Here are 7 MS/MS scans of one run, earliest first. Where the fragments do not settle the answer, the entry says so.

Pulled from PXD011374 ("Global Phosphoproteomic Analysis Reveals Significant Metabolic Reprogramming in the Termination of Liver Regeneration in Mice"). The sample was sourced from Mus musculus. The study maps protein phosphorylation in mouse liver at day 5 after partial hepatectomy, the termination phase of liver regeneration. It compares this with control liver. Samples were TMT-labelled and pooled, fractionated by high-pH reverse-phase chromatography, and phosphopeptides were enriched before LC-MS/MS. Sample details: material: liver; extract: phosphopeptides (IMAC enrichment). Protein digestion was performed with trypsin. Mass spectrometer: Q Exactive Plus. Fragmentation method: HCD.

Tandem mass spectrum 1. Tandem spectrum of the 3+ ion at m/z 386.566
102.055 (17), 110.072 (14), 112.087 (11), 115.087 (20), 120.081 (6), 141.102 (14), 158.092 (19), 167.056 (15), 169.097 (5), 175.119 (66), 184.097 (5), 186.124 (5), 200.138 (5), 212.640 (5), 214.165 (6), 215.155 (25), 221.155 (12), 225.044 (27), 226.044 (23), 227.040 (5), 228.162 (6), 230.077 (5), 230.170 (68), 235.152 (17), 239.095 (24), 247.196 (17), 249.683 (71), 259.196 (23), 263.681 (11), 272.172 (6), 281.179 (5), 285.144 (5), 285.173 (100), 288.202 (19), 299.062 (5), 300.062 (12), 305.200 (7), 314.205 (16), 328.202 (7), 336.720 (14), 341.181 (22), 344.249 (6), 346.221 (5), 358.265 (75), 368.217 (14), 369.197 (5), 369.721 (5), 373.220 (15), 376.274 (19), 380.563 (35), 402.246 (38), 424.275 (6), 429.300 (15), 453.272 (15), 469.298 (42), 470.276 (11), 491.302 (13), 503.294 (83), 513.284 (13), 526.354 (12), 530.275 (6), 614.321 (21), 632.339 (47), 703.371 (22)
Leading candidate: K(tmt)PAETNLR
Posterior probability: 75%
Alternative assignments: (tmt)-KPAETNLR (prob. 20%)
Positional isomers that this scan does not fully resolve.
Observed mass: 1156.676 Da
Ion assignments (top candidate):
175.119  y1
288.202  y2
402.246  y3
503.294  y4
632.339  y5
703.371  y6
228.162  b2²⁺
526.354  b3
263.681  b3²⁺
328.202  b4²⁺
158.092  y1-NH3
614.321  y5-H2O
369.721  b5-H2O²⁺
380.563  p-H2O³⁺
102.055  imm E
112.087  imm R-NH3
230.170  whole tag

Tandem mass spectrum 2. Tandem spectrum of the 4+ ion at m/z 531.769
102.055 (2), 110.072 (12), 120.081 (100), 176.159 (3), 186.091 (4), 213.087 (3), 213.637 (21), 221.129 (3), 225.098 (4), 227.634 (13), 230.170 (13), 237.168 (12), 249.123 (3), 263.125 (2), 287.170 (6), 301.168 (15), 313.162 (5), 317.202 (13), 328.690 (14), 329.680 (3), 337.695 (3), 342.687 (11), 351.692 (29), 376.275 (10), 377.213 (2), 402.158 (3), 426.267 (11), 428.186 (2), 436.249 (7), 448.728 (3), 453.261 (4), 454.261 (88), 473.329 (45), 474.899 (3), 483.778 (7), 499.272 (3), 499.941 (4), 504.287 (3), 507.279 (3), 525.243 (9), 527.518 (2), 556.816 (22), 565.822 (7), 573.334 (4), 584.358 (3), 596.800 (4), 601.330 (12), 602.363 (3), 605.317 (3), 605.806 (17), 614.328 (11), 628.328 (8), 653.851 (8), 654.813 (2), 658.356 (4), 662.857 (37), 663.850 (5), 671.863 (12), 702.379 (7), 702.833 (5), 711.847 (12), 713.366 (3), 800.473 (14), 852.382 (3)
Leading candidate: (tmt)-SHFTPN(deam)S(ph)RSPTEPK(tmt)
Posterior probability: 90%
Chemical formula: C84[13C]8H145N22[15N]2O31P
Calculated monoisotopic mass: 2123.0454 Da
Observed mass: 2123.047 Da
Order not fixed by the main ion series: P5-N6, S7-S9, P10-E12
Ion assignments:
376.275  y1
473.329  y2
237.168  y2²⁺
800.473  y5
605.806  y8²⁺
711.847  y10²⁺
474.899  y10³⁺
317.202  b1
454.261  b2
227.634  b2²⁺
601.330  b3
301.168  b3²⁺
702.379  b4
351.692  b4²⁺
584.358  y3-H2O
556.816  y8-H3PO4²⁺
596.800  y8-H2O²⁺
614.328  y9-H3PO4²⁺
662.857  y10-H3PO4²⁺
702.833  y10-H2O²⁺
436.249  b2-H2O
342.687  b4-H2O²⁺
448.728  b6-H2O²⁺
426.267  a2
573.334  a3
507.279  p-H3PO4⁴⁺
527.518  p-NH3⁴⁺
213.087  internal PN(deam)
221.129  internal FT-CO
249.123  internal FT
102.055  imm E
110.072  imm H
120.081  imm F
230.170  whole tag

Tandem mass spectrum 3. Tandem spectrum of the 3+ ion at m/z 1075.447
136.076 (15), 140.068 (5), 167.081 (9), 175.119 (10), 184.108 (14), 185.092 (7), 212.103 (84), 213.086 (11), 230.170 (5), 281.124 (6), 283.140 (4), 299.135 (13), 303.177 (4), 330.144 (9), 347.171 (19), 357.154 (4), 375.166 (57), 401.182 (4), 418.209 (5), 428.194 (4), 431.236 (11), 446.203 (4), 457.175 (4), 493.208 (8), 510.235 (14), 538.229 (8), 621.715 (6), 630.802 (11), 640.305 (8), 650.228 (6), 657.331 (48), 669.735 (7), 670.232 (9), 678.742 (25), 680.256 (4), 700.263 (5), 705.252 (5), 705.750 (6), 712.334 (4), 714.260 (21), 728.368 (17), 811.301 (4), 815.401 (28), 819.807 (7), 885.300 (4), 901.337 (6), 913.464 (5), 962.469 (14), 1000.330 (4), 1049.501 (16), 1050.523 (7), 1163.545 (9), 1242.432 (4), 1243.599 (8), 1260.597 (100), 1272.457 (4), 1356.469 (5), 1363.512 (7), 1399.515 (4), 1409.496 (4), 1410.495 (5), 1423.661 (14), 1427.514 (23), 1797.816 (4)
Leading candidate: (tmt)-MC(cam)M(ox)HDNQGGAPNY(ph)YPNSFSAPEQQR
Posterior probability: 50%
Alternative assignments: (tmt)-M(ox)C(cam)MHDNQGGAPNY(ph)YPNSFSAPEQQR (prob. 40%)
Positional isomers that this scan does not fully resolve.
Observed mass: 3223.319 Da
Ion assignments (top candidate):
175.119  y1
303.177  y2
431.236  y3
657.331  y5
728.368  y6
815.401  y7
962.469  y8
1049.501  y9
1163.545  y10
1260.597  y11
630.802  y11²⁺
1423.661  y12
712.334  y12²⁺
901.337  b13²⁺
640.305  y5-NH3
281.124  internal PNS-H2O
283.140  internal APN
299.135  internal PNS
357.154  internal NQGG
375.166  internal YPN
446.203  internal PNSF
136.076  imm Y
230.170  whole tag

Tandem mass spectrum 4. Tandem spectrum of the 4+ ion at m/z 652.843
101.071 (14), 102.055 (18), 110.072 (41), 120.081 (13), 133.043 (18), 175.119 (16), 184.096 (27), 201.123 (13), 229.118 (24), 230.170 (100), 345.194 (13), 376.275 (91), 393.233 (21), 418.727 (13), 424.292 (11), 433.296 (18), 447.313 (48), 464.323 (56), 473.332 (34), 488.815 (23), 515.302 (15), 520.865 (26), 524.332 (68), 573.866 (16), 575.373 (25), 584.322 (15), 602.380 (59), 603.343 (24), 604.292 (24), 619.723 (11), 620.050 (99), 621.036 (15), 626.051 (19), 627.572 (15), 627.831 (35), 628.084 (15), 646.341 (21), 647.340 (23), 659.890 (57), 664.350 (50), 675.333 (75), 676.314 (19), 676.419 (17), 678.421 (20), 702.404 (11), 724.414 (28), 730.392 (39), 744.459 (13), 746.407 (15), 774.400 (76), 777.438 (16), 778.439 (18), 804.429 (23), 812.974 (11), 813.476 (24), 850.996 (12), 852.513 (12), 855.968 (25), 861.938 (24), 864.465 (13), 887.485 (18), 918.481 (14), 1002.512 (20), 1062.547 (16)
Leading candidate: (tmt)-N(deam)GLSQPS(ph)EEEADIPK(tmt)PK(tmt) as its M+1 isotope
Posterior probability: 35%
Observed mass: 2607.343 Da (M+1 peak)
Ion assignments:
376.275  y1
473.332  y2
464.323  y4²⁺
520.865  y5²⁺
678.421  y8²⁺
345.194  b1
515.302  b3
730.392  b5
584.322  b4-H2O
101.071  imm Q
102.055  imm E
230.170  whole tag

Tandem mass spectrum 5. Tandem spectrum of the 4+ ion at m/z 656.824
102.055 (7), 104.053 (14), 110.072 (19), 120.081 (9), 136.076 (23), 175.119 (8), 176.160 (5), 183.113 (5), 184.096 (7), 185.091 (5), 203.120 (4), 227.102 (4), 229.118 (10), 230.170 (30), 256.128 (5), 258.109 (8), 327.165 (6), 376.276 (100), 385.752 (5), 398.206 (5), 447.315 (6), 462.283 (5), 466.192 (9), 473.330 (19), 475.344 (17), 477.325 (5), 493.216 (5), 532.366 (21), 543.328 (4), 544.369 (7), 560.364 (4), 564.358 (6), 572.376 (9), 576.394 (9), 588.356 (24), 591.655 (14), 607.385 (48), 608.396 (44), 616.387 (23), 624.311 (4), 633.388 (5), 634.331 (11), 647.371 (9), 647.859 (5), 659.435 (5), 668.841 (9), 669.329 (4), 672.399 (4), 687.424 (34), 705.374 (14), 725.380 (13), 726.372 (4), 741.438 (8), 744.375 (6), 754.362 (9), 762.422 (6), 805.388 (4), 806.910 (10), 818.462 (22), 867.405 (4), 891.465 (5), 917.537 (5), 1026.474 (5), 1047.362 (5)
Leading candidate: (tmt)-STIGVMVT(ph)ASHNPEEDN(deam)GVK(tmt)
Posterior probability: 90%
Chemical formula: C102[13C]8H181N26[15N]2O41PS
Calculated monoisotopic mass: 2623.2606 Da
Observed mass: 2623.267 Da
Order not fixed by the main ion series: S1-G4, T8-N12, P13-E14, D16-N17
Ion assignments:
376.276  y1
475.344  y2
532.366  y3
762.422  y5
891.465  y6
588.356  b4
687.424  b5
818.462  b6
917.537  b7
754.362  b12²⁺
867.405  b14²⁺
805.388  y13-H3PO4²⁺
705.374  b12-H3PO4²⁺
1026.474  b18-H3PO4²⁺
560.364  a4
102.055  imm E
104.053  imm M
110.072  imm H
230.170  whole tag

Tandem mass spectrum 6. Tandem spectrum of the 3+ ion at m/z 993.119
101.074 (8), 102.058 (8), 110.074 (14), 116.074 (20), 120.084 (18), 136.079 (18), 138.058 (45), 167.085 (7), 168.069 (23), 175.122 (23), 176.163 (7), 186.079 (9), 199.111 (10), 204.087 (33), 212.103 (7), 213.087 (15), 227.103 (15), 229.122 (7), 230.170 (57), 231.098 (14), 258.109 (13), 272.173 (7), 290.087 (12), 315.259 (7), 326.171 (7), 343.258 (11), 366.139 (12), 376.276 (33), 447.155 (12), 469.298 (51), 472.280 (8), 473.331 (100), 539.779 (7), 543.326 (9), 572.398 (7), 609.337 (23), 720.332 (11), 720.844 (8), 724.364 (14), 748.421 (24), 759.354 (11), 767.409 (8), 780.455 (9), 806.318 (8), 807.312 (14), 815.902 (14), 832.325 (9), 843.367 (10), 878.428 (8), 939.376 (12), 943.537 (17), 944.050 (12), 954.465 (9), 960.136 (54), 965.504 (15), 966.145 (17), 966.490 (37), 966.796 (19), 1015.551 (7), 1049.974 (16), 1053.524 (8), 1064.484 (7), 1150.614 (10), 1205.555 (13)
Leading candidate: (tmt)-LGS(ph)PVDGLQDMDRDDLTDDSVFTR as its M+1 isotope
Posterior probability: 90%
Chemical formula: C118[13C]4H196N32[15N]O49PS
Calculated monoisotopic mass: 2975.3423 Da
Observed mass: 2976.335 Da (M+1 peak)
Order not fixed by the main ion series: G2-S3, P4-D6, G7-D10, M11-D12, R13-D15, L16-D18, S20-T23
Ion assignments:
175.122  y1
609.337  y5
724.364  y6
1053.524  y9
720.332  y12²⁺
843.367  y14²⁺
1049.974  y18²⁺
1205.555  y21²⁺
343.258  b1
878.428  b6
469.298  b3-H3PO4
780.455  b6-H3PO4
315.259  a1
960.136  p-H3PO4³⁺
230.170  whole tag

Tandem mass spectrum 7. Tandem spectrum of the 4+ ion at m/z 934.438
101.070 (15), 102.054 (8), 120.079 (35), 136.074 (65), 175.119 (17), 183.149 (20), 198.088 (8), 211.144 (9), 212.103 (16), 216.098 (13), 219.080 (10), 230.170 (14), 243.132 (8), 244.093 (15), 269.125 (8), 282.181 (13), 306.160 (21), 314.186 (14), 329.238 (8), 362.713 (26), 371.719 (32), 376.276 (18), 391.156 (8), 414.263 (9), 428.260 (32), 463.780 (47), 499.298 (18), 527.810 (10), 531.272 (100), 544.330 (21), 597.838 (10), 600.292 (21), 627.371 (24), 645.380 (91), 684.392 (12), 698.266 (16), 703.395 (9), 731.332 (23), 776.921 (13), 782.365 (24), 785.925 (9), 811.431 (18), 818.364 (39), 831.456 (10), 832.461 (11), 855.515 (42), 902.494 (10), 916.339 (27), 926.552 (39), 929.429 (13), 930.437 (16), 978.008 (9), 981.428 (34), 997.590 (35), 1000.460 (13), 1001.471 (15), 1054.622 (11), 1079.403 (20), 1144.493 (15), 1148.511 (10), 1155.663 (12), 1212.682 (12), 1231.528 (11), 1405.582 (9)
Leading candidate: (tmt)-VSQTPIAAGTGP(ox)NFSLSDLESSSYYSMS(ph)PGAMR as its M+1 isotope
Posterior probability: 99%
Chemical formula: C154[13C]4H247N39[15N]O58PS2
Calculated monoisotopic mass: 3732.6891 Da
Observed mass: 3733.723 Da (M+1 peak)
Order not fixed by the main ion series: S2-Q3, P5-I6, G9-T10, P12-Y24, S26-M27, P29-A31
Ion assignments:
175.119  y1
306.160  y2
531.272  y5
698.266  y6
916.339  y8
1079.403  y9
329.238  b1
544.330  b3
645.380  b4
855.515  b6
926.552  b7
997.590  b8
1155.663  b10
1212.682  b11
600.292  y6-H3PO4
731.332  y7-H3PO4
818.364  y8-H3PO4
981.428  y9-H3PO4
1144.493  y10-H3PO4
1231.528  y11-H3PO4
1405.582  y13-H3PO4
627.371  b4-H2O
183.149  internal PI-CO
198.088  internal SQ-H2O
211.144  internal PI
216.098  internal SQ
219.080  internal SM
282.181  internal PIA
101.070  imm Q
102.054  imm E
120.079  imm F
136.074  imm Y
230.170  whole tag